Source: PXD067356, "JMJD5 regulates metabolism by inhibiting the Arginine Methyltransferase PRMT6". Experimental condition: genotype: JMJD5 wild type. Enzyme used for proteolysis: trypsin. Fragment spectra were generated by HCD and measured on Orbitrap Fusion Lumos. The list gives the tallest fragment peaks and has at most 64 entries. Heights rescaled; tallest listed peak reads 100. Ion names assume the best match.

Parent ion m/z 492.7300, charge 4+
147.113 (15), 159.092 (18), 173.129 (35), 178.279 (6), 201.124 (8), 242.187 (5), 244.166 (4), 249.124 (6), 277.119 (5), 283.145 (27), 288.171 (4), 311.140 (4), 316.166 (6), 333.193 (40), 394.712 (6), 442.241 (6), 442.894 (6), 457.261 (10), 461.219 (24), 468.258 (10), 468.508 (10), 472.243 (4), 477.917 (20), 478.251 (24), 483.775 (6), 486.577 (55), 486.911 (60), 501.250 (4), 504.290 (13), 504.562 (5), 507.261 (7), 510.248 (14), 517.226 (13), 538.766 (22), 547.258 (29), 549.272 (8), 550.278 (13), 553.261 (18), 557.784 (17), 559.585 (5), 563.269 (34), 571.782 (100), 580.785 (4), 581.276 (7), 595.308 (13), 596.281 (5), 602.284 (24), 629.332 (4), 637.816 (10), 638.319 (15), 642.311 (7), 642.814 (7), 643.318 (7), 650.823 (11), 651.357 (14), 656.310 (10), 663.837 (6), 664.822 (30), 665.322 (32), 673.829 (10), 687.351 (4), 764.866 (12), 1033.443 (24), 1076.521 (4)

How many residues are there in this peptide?
17 amino acid residues.

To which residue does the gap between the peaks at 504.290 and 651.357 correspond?
They sit 147.067 apart, and that matches phenylalanine (F) (residue mass 147.068).

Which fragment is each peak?
147.113 y1, 283.145 a2, 311.140 b2, 394.712 y6 2+, 442.894 y12 3+, 501.250 y9-H2O 2+, 504.290 y4, 538.766 y10 2+, 553.261 y15 3+, 595.308 y11 2+, 602.284 y16 3+, 651.357 y5, 663.837 y12 2+, 764.866 y14 2+, 1076.521 y10

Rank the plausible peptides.
YFESDHLGSGSHFSNRK
How sure: 0.99

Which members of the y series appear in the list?
y1, y4, y5, y6, y10, y11, y12, y14, y15 and y16.